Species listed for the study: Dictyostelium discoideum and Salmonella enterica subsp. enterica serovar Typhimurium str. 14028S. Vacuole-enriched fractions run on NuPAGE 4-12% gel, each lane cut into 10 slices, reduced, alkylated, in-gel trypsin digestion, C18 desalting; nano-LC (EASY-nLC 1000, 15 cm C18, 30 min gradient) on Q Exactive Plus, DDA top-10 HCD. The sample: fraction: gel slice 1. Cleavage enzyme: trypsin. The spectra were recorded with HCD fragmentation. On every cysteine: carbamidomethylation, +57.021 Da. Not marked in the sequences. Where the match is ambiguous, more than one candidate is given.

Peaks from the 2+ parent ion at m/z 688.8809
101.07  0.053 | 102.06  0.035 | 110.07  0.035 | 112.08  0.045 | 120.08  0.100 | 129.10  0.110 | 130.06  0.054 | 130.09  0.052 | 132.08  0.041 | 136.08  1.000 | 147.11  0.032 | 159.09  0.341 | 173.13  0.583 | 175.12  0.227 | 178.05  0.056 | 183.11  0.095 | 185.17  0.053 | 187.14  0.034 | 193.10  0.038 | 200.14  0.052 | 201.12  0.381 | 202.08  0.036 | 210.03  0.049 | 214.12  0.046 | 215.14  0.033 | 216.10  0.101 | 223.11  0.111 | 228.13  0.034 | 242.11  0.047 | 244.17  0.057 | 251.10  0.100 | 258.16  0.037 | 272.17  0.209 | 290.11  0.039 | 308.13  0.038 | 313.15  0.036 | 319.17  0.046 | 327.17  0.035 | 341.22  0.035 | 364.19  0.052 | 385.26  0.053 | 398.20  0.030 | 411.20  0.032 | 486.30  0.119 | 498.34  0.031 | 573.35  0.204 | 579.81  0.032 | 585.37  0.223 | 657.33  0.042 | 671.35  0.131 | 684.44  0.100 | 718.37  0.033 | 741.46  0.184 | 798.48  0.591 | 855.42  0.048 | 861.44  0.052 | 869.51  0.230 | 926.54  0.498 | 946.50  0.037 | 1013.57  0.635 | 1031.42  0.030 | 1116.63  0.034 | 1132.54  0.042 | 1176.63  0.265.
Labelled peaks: 175.12 y1, 272.17 y2, 385.26 y3, 486.30 y4, 585.37 y5, 684.44 y6, 741.46 y7, 798.48 y8, 869.51 y9, 926.54 y10, 1013.57 y11, 1176.63 y12, 201.12 b2, 364.19 b3, 579.81 y12-18^2+, 183.11 b2-18, 173.13 a2, 187.14 internal-TL-28, 214.12 internal-GGV, 215.14 internal-TL, 216.10 internal-SGA, 223.11 internal-YS-28, 251.10 internal-YS, 290.11 internal-YSG-18, 308.13 internal-YSG, 136.08 imm Y
Peptide: SLYSGAGGVVTLPR (prob. 99%)
Calculated monoisotopic mass: 1375.7460 Da
Intensity explained: 73%
Bonds covered: 12 of 13
Source protein: AAA+ ATPase domain-containing protein (DDB_G0268504, Q55GE4)
Location: 1225-1238
Species: Dictyostelium discoideum
Stretches of unproven order: S1-L2